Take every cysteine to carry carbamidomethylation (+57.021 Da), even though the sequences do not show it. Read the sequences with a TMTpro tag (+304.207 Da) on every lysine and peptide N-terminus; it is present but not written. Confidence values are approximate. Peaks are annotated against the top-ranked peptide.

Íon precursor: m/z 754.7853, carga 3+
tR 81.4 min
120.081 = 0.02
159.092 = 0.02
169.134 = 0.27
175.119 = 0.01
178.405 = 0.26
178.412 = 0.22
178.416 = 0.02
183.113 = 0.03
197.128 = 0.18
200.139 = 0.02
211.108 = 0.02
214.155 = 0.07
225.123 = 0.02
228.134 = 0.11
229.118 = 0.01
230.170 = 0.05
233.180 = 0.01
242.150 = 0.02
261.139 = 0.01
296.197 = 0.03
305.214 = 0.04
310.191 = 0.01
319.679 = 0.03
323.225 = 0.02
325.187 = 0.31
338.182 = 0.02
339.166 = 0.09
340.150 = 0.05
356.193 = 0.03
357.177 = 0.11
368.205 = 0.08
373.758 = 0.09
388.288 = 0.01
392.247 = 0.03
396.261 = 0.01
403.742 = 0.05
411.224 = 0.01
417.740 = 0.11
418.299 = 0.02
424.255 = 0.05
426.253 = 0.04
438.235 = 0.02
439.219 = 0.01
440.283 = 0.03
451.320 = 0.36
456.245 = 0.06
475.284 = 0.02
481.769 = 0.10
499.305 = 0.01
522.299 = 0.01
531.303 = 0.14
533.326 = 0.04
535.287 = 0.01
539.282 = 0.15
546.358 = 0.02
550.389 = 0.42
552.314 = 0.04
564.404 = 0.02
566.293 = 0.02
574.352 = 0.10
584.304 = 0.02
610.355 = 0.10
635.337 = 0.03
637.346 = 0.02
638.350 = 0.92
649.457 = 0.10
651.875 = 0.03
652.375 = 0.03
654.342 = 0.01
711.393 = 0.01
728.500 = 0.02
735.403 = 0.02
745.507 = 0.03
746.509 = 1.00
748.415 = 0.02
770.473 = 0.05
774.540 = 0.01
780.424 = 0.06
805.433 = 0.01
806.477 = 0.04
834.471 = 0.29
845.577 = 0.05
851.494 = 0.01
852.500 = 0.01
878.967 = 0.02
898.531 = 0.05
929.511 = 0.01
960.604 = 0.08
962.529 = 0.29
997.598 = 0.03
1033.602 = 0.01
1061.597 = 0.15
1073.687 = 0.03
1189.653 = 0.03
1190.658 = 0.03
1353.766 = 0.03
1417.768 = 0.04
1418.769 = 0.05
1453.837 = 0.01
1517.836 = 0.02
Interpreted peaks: 451.320 (y1) | 550.389 (y2) | 649.457 (y3) | 746.509 (y4) | 373.758 (y4(2+)) | 845.577 (y5) | 960.604 (y6) | 1073.687 (y7) | 392.247 (b1) | 539.282 (b2) | 638.350 (b3) | 735.403 (b4) | 834.471 (b5) | 962.529 (b6) | 1061.597 (b7) | 1189.653 (b8) | 1417.768 (b10) | 728.500 (y4-H2O) | 475.284 (b2-CH4SO) | 574.352 (b3-CH4SO) | 770.473 (b5-CH4SO) | 898.531 (b6-CH4SO) | 997.598 (b7-CH4SO) | 1353.766 (b10-CH4SO) | 610.355 (a3) | 806.477 (a5) | 1033.602 (a7) | 169.134 (internal VP-CO) | 197.128 (internal VP) | 200.139 (internal VQ-CO) | 214.155 (internal QL-CO) | 228.134 (internal VQ) | 229.118 (internal LD) | 242.150 (internal QL) | 296.197 (internal VPV) | 325.187 (internal PVQ) | 356.193 (internal QVQ) | 357.177 (internal QLD) | 411.224 (internal DVPV) | 424.255 (internal VPVQ) | 456.245 (internal VQLD) | 552.314 (internal PVQVQ) | 305.214 (intact tag) | 1190.658 (b8 isotope) | 1418.769 (b10 isotope)
Proposed peptide: SM[Oxidation]VPVQVQLDVPVVK
Probability correct: 0.99
Formula: C90[13C]14H178N20[15N]4O28S; Theoretical neutral mass: 2261.3314 Da; Precursor mass error: +1.2 ppm; Explained intensity: 74%; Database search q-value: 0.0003; Protein match: Regulator of chromosome condensation (RCC1, P18754); Observed mass: 2261.334 Da; Stretches of unproven order: none

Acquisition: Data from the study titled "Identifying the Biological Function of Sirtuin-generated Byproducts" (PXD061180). Source organism: Homo sapiens. Recorded for this sample: strain: HCT116; material: cell lysate; extract: soluble fraction after 48-58 °C heat gradient; multiplexed treatments: water control, O-acetyl-ADP-ribose, ADP-ribose, nicotinamide, NAD, AMP (1 mM each). Enzyme used for proteolysis: trypsin. Instrument used: Orbitrap Fusion Lumos. Fragmentation used: HCD.